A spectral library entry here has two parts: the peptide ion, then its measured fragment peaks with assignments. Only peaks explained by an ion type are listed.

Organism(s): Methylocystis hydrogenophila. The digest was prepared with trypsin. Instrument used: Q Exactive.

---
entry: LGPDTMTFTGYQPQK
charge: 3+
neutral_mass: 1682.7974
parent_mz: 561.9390
mz: [120.08, 129.10, 130.09, 136.08, 143.12, 147.11, 171.11, 213.09, 221.13, 226.12, 249.12, 258.15, 270.11, 296.12, 314.13, 371.16, 372.22, 411.21, 466.23, 482.27, 483.26, 597.27, 663.35, 698.32, 720.37, 821.41, 968.48, 1051.52]
intensity: [1000, 72, 54, 281, 53, 106, 72, 92, 126, 198, 56, 67, 92, 51, 85, 51, 759, 53, 58, 59, 108, 61, 94, 159, 447, 307, 77, 51]
annotation: ["imm. F", "y1-H2O", "y1-NH3", "imm. Y", "a2", "y1", "b2", "internal PD", "internal TF-CO", "internal QP", "internal TF", "y2-NH3", "internal GPD", "internal PDT-H2O", "internal PDT", "internal GPDT", "y3", "y7²⁺", "b5-H2O", "y4-H2O", "y4-NH3", "b6-H2O", "y5", "b7-H2O", "y6", "y7", "y8", "y9-H2O"]
Confidence: confident

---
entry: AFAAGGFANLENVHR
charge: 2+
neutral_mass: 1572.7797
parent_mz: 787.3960
mz: [110.07, 120.08, 175.12, 191.12, 200.10, 219.11, 257.12, 290.15, 312.18, 333.15, 333.19, 347.17, 361.19, 447.24, 475.23, 525.29, 550.28, 578.79, 594.30, 598.79, 607.31, 622.30, 642.83, 654.33, 669.83, 678.34, 751.87, 767.42, 778.40, 778.89, 864.43, 881.46, 952.50, 1099.56, 1156.59, 1196.58, 1213.61, 1284.65, 1355.69]
intensity: [63, 457, 358, 537, 56, 836, 64, 899, 285, 101, 59, 63, 100, 110, 149, 240, 57, 81, 70, 65, 200, 75, 260, 292, 65, 237, 58, 272, 93, 107, 52, 517, 693, 301, 423, 75, 1000, 455, 301]
annotation: ["imm. H", "imm. F", "y1", "a2", "internal AAG", "b2", "internal AAGG", "b3", "y2", "internal FAN", "a4", "internal FAAG", "b4", "a6", "b6", "y4", "y9²⁺", "y10²⁺", "a7", "y11-NH3²⁺", "y11²⁺", "b7", "y12²⁺", "y5", "y13-NH3²⁺", "y13²⁺", "y14²⁺", "y6", "p-H2O²⁺", "p-NH3²⁺", "y7-NH3", "y7", "y8", "y9", "y10", "y11-NH3", "y11", "y12", "y13"]
Confidence: confident

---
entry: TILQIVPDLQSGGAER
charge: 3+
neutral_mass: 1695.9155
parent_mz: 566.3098
mz: [175.12, 187.14, 215.14, 304.16, 326.17, 343.67, 355.23, 432.22, 456.28, 489.24, 515.25, 569.37, 576.27, 668.44, 704.34, 932.46, 1029.49]
intensity: [345, 430, 316, 74, 151, 81, 255, 99, 229, 459, 137, 234, 1000, 97, 94, 89, 259]
annotation: ["y1", "a2", "b2", "y2", "internal PDL", "y7-H2O²⁺", "internal ILQ", "y4", "b4", "y5", "y10²⁺", "b5", "y6", "b6", "y7", "y9", "y10"]
Confidence: confident

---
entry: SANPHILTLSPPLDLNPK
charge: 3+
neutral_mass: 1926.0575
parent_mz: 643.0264
mz: [159.08, 226.15, 244.17, 325.19, 326.17, 358.21, 398.73, 423.22, 447.26, 471.29, 507.23, 553.30, 586.32, 592.32, 620.32, 650.35, 699.41, 733.40, 796.46, 816.44, 834.45, 893.51, 929.52, 947.53, 980.54, 1016.55, 1034.56]
intensity: [46, 48, 127, 40, 42, 45, 230, 75, 1000, 89, 127, 93, 71, 58, 181, 117, 93, 126, 669, 172, 178, 479, 97, 67, 98, 176, 146]
annotation: ["b2", "y2-H2O", "y2", "internal LNP", "internal PLD", "y3", "y7²⁺", "internal PPLD", "y8²⁺", "y4", "b5", "internal PLDLN", "y5", "a6", "b6", "internal PPLDLN", "y6", "b7", "y7", "b8-H2O", "b8", "y8", "b9-H2O", "b9", "y9", "b10-H2O", "b10"]
Confidence: confident

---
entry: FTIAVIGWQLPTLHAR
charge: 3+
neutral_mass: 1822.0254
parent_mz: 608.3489
mz: [159.09, 175.12, 221.13, 231.11, 249.12, 284.20, 286.18, 299.17, 341.22, 344.20, 347.70, 372.17, 383.21, 433.24, 485.25, 561.31, 589.83, 597.35, 646.37, 694.40, 731.42, 807.48, 935.54, 1121.62, 1178.65, 1291.73]
intensity: [191, 57, 229, 140, 189, 92, 80, 87, 48, 129, 76, 131, 92, 77, 100, 74, 121, 51, 99, 1000, 48, 328, 256, 55, 224, 65]
annotation: ["imm. W", "y1", "a2", "b2-H2O", "b2", "internal IAV", "internal TIA", "y5²⁺", "internal AVIG", "b3-H2O", "y6²⁺", "internal GWQ", "y3", "b4", "internal IGWQ", "y9²⁺", "y10²⁺", "y5", "y11²⁺", "y6", "y13²⁺", "y7", "y8", "y9", "y10", "y11"]
Confidence: confident

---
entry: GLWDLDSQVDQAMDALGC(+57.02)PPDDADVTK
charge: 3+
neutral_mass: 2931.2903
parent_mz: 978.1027
mz: [244.09, 247.07, 248.16, 302.11, 318.11, 347.23, 357.19, 425.17, 430.70, 446.17, 462.26, 472.22, 479.23, 530.22, 533.29, 557.31, 559.25, 585.30, 611.23, 648.32, 700.33, 763.35, 787.36, 829.36, 860.40, 915.42, 939.44, 957.45, 972.42, 996.48, 1014.49, 1100.46, 1117.48, 1129.52, 1174.50, 1257.58, 1287.59, 1310.60, 1311.59, 1328.61, 1358.64, 1473.66, 1645.72]
intensity: [56, 28, 56, 55, 68, 29, 38, 38, 38, 28, 25, 71, 475, 36, 60, 36, 75, 87, 117, 51, 69, 34, 36, 28, 192, 59, 69, 1000, 23, 32, 86, 27, 137, 33, 450, 40, 73, 27, 28, 78, 26, 38, 39]
annotation: ["internal DQ", "internal MD", "y2", "internal WD", "internal AMD", "y3", "b3", "internal PPDD", "y8²⁺", "internal DQAM", "y4", "b4", "y9²⁺", "internal WDLD", "y5", "a5", "y10²⁺", "b5", "internal PPDDAD", "y6", "b6", "y7", "b7", "y16-H2O²⁺", "y8", "b8", "y9-H2O", "y9", "p-NH3³⁺", "b9-H2O", "b9", "y10-NH3", "y10", "b10", "y11", "b11", "y12", "b12-H2O", "b12-NH3", "b12", "y13", "y14", "b15"]
Confidence: confident